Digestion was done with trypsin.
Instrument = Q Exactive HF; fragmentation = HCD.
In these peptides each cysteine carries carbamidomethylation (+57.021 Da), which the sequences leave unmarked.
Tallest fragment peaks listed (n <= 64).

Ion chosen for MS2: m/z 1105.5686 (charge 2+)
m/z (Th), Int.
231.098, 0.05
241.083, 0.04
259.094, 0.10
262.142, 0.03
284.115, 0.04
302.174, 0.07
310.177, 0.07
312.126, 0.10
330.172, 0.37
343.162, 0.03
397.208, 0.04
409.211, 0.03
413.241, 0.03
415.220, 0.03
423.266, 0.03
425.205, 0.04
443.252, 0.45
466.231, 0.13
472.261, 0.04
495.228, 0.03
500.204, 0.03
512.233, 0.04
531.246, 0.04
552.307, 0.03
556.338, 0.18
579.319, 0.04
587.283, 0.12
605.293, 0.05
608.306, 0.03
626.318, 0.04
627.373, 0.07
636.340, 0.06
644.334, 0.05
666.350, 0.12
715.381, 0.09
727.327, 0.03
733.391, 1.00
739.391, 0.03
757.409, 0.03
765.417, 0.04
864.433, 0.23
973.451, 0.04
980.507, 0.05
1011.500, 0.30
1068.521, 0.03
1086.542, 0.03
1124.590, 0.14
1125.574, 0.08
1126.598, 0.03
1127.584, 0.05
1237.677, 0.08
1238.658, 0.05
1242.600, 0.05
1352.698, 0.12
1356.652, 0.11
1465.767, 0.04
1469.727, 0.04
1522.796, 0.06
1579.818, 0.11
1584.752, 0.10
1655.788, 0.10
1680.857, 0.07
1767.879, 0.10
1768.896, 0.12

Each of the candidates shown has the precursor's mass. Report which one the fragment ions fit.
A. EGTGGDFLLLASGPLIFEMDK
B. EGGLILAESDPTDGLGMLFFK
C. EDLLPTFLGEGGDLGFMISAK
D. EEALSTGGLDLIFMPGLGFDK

D.

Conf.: high
Peak labels: {"262.142": "y2", "409.211": "y3", "466.231": "y4", "579.319": "y5", "636.340": "y6", "733.391": "y7", "864.433": "y8", "1011.500": "y9", "1124.590": "y10", "1237.677": "y11", "1352.698": "y12", "1465.767": "y13", "1522.796": "y14", "1579.818": "y15", "1680.857": "y16", "1767.879": "y17", "259.094": "b2", "973.451": "b10", "1086.542": "b11", "715.381": "y7-H2O", "241.083": "b2-H2O", "425.205": "b4-H2O", "512.233": "b5-H2O", "727.327": "b8-H2O", "1068.521": "b11-H2O", "231.098": "a2", "302.174": "internal LST", "343.162": "internal GGLD", "472.261": "internal PGLGF", "587.283": "internal PGLGFD", "1768.896": "y17 M+1"}